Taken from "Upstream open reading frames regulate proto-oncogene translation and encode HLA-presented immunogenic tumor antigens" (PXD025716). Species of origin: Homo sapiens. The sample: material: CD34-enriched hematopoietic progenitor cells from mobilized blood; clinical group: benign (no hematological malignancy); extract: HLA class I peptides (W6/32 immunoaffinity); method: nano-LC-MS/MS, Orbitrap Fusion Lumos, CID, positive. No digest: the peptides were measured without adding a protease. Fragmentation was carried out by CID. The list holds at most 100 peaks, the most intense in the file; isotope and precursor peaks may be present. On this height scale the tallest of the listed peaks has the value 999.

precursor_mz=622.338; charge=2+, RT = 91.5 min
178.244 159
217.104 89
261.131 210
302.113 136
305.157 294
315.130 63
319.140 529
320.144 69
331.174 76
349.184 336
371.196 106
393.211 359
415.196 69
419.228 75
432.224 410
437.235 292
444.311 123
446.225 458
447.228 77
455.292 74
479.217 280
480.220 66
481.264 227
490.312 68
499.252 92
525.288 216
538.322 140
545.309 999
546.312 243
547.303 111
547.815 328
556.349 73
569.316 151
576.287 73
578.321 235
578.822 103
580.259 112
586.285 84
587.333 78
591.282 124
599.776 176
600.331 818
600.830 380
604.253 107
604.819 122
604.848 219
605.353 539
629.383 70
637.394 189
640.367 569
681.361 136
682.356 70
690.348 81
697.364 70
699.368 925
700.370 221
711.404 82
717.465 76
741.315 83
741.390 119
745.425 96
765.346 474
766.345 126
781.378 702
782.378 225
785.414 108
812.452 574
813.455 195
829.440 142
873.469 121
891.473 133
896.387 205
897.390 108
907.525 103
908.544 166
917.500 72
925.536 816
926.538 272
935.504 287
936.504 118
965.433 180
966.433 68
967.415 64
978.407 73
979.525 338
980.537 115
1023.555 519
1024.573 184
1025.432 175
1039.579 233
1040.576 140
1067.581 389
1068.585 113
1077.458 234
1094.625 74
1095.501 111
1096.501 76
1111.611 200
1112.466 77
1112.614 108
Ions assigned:
- 545.309: y4
- 699.368: b6
- 925.536: b8
- 812.452: b7
- 319.140: y2
- 432.224: y3
- 926.538: b8 M+1
- 546.312: y4 M+1
- 1039.579: b9
- 700.370: b6 M+1
- 813.455: b7 M+1
- 1040.576: b9 M+1
- 681.361: b6-H2O
- 302.113: y2-NH3
- 371.196: b3
- 907.525: b8-H2O
- 745.425: y6
- 499.252: b4
- 586.285: b5
- 320.144: y2 M+1
- 415.196: y3-NH3
Peptide call: QEIQSLLINW
ID confidence: near certain, 99%
Modifications: none; Chemical formula: C57H90N14O17; Share of listed intensity explained: 30%; Bonds covered: 7 of 9; Protein's organism: Homo sapiens; Stretches of unproven order: Q1-I3